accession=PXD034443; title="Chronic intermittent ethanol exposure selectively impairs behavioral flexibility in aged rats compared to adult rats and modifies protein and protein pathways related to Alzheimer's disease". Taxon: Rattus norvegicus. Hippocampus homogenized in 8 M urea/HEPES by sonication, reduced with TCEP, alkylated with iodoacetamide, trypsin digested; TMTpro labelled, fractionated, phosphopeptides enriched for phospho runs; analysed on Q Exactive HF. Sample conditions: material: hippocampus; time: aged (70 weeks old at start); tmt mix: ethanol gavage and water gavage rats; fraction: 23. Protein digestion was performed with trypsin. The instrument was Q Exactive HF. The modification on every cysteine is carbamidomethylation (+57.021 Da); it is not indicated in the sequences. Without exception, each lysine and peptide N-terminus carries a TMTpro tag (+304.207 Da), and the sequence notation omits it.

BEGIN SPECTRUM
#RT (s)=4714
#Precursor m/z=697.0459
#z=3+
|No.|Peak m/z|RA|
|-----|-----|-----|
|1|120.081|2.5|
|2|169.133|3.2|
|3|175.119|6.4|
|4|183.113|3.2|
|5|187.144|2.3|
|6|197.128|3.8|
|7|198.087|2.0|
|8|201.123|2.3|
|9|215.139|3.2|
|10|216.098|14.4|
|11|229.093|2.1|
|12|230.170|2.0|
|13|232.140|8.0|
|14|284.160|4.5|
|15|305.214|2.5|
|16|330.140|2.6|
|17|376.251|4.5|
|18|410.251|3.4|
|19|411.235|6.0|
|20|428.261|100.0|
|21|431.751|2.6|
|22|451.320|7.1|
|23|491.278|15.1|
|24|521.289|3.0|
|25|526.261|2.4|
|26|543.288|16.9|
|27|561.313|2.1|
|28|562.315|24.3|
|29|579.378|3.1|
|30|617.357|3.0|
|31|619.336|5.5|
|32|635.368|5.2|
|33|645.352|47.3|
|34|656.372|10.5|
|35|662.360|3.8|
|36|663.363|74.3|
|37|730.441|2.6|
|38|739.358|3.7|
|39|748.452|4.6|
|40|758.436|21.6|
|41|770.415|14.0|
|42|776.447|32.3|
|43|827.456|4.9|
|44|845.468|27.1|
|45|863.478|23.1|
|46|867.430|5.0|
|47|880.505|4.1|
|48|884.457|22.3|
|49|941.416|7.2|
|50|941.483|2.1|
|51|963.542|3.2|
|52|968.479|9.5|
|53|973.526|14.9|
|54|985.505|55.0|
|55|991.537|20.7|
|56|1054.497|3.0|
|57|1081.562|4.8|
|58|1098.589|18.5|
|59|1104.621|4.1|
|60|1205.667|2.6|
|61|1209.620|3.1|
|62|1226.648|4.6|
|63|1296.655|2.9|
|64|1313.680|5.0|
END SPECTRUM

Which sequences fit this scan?
1) ADATLSQITNNIDPVGR 99%

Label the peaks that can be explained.
* 175.119 = y1 +R
* 232.140 = y2 +G
* 428.261 = y4 +PV
* 543.288 = y5 +D
* 656.372 = y6 +I
* 770.415 = y7 +N
* 884.457 = y8 +N
* 985.505 = y9 +T
* 1098.589 = y10 +I
* 1226.648 = y11 +Q
* 1313.680 = y12 +S
* 376.251 = b1 +A
* 491.278 = b2 +D
* 562.315 = b3 +A
* 663.363 = b4 +T
* 776.447 = b5 +L
* 863.478 = b6 +S
* 991.537 = b7 +Q
* 1104.621 = b8 +I
* 1205.667 = b9 +T
* 410.251 = y4-H2O
* 411.235 = y4-NH3
* 526.261 = y5-NH3
* 867.430 = y8-NH3
* 968.479 = y9-NH3
* 1081.562 = y10-NH3
* 1209.620 = y11-NH3
* 1296.655 = y12-NH3
* 645.352 = b4-H2O
* 758.436 = b5-H2O
* 845.468 = b6-H2O
* 973.526 = b7-H2O
* 635.368 = a4
* 748.452 = a5
* 963.542 = a7
* 169.133 = internal-PV-CO
* 183.113 = internal-LS-H2O
* 187.144 = internal-TL-CO
* 197.128 = internal-PV
* 198.087 = internal-SQ-H2O
* 201.123 = internal-LS
* 215.139 = internal-TL
* 216.098 = internal-SQ
* 229.093 = internal-NN
* 330.140 = internal-TNN
* 305.214 = tag ion

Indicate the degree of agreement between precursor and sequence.
Since the calculated m/z is 697.0451, the error works out to +1.1 ppm.